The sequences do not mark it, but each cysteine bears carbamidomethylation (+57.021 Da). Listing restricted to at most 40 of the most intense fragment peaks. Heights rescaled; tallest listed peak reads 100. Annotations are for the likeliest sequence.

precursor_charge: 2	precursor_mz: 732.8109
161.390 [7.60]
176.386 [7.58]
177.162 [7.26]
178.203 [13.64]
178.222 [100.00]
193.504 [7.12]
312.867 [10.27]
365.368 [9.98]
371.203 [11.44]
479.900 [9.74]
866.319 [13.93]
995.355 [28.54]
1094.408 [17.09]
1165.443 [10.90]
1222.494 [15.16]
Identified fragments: y6 = 866.319, y7 +E = 995.355, y8 +V = 1094.408, y9 +A = 1165.443, y10 +G = 1222.494, b3 +K(gg)GA = 371.203
Call: K(gg)GAVECCPNCR
Probability: 0.99
Competing matches: none
Modified residues: a diglycine remnant of ubiquitin on K1
Bond coverage: 5 of 10
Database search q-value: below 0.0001
Source protein: DnaJ homolog subfamily A member 1 (DNAJA1, P31689)
Protein positions: 144-154
Neutral mass: 1463.607 Da
Order not shown by the fragments: C6-R11

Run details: The sample is from Homo sapiens. Sample conditions: strain: HEK293T; material: cells; genotype: mysterin wild type overexpression; extract: K-ε-GG ubiquitin remnant peptide enrichment. Enzyme: trypsin. The instrument in this experiment was Orbitrap Fusion Lumos; ions were fragmented by HCD.